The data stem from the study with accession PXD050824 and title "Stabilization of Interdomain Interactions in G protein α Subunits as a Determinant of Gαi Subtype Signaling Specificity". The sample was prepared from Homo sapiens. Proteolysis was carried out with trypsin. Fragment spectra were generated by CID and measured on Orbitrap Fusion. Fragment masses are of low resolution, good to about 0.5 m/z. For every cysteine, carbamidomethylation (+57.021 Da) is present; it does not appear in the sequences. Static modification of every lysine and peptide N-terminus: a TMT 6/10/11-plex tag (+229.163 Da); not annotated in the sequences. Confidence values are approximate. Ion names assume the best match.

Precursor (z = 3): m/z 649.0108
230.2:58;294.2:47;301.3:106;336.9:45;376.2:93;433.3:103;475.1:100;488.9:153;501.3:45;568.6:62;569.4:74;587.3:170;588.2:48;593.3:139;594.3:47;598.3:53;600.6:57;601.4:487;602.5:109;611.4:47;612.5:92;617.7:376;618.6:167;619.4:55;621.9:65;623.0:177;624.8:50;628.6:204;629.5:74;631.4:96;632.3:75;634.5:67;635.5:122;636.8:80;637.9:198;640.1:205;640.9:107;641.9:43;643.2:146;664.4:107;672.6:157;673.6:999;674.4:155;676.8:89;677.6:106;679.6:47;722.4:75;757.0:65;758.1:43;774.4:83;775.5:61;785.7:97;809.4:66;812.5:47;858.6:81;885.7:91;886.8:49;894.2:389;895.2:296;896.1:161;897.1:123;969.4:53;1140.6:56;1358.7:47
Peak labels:
376.2	y1 +K
433.3	y2 +G
593.3	y3 +C
722.4	y4 +E
809.4	y5 +S
969.4	y6 +C
631.4	y8++ +YE
1358.7	y9 +P
587.3	b1 +K
294.2	b1++
488.9	b4++ +PYE
612.5	b6++ +CS
676.8	b7++ +E
757.0	b8++ +C
785.7	b9++ +G
643.2	parent-H2O+++
588.2	b1 isotope
594.3	y3 isotope
Leading candidate: KPYECSECGK
Estimated confidence: confident, 99%
Modified residues: only the fixed ones; Chemical formula: C75[13C]12H140N17[15N]3O25S2; Precursor error: +2.7 ppm; Share of listed intensity explained: 20%; Backbone bonds with an ion: 8 of 9; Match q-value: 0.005